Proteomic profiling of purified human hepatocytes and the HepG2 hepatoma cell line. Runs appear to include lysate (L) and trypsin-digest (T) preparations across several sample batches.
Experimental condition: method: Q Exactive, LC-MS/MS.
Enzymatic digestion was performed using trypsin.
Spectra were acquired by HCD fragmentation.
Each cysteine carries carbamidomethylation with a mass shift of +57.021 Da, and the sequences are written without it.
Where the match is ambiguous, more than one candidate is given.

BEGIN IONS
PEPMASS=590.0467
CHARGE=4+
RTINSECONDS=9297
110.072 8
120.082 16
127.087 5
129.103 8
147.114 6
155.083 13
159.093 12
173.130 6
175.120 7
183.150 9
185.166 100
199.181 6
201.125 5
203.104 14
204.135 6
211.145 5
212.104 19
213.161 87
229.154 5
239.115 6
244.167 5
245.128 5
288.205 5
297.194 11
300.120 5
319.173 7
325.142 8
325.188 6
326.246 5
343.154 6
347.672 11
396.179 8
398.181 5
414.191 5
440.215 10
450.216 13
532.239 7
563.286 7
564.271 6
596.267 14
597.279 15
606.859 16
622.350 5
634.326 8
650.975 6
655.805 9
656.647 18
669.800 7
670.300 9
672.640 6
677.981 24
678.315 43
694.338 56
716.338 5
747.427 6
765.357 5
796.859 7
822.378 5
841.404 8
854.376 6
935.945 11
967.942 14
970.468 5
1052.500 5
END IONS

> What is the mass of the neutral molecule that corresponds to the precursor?
Taking the proton mass 1.00728 off the m/z and then multiplying by 4 gives 2356.158 Da.

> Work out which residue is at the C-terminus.
It is arginine (R).

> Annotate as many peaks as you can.
y1+ at 175.120, y3+ at 319.173, y4+ at 450.216, y5+ at 597.279, y6+ at 694.338, y6++ at 347.672, y7+ at 841.404, y13++ at 796.859, y14++ at 854.376, y17++ at 967.942, y18+++ at 677.981, b2+ at 213.161, b3+ at 326.246, y2-NH3+ at 245.128, y9-CH4SO+ at 1052.500, y14-CH4SO++ at 822.378, y17-CH4SO++ at 935.945, a2+ at 185.166, int PG-CO at 127.087, int PG at 155.083, int LP-CO at 183.150, int LP at 211.145, int PGG at 212.104, int TH at 239.115, int LPGG at 325.188, int PGGID at 440.215, immonium H at 110.072, immonium F at 120.082, y18+++ isotope at 678.315

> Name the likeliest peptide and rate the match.
LVLPGGIDTHTHM(+15.99)QFPFMGSR
Probability: 0.99
Other contenders: none

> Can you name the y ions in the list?
y1, y3, y4, y5, y6, y7, y13, y14, y17 and y18.

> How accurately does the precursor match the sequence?
The theoretical value, m/z 590.0437, yields a relative error of +5.1 ppm.

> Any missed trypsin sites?
There are none.

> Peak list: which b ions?
b2 and b3.